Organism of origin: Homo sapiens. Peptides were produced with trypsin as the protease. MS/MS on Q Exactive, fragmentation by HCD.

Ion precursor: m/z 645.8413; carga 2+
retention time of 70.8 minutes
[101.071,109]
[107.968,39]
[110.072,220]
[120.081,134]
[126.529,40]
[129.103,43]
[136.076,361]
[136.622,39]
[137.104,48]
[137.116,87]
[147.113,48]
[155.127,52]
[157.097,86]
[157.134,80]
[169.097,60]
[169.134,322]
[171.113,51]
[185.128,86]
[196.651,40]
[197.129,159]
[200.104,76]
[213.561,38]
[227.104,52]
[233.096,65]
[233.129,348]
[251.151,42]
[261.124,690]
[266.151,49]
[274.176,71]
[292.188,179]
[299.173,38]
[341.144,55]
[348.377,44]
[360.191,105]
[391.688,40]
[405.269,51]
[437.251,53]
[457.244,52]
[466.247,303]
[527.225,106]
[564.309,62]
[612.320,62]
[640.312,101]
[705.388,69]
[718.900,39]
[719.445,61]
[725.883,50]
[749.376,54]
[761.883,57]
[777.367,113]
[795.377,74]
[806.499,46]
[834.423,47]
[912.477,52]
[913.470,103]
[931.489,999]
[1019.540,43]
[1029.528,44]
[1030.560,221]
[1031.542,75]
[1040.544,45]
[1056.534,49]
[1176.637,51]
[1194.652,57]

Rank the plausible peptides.
YPVPENWLHK[Label:13C(6)15N(2)]
Confidence: almost certain
Next best: -

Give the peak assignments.
155.127 is y1 | 292.188 is y2 | 405.269 is y3 | 705.388 is y5 | 931.489 is y7 | 466.247 is y7++ | 1030.560 is y8 | 564.309 is y9++ | 261.124 is b2 | 360.191 is b3 | 457.244 is b4 | 137.116 is y1-H2O | 274.176 is y2-H2O | 913.470 is y7-H2O | 233.129 is a2 | 169.134 is int PV-CO | 197.129 is int PV | 227.104 is int PE | 251.151 is int LH | 341.144 is int PEN | 527.225 is int PENW | 640.312 is int PENWL | 777.367 is int PENWLH | 110.072 is imm. H | 136.076 is imm. Y

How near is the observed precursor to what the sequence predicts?
Error in ppm: +2.5 (calculated m/z 645.8397).

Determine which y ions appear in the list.
y1, y2, y3, y5, y7, y8 and y9.

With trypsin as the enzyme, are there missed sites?
None.

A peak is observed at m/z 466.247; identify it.
m/z: 466.247 | Ion: y7++ | Description: the last 7 residues (PENWLHK), charge 2+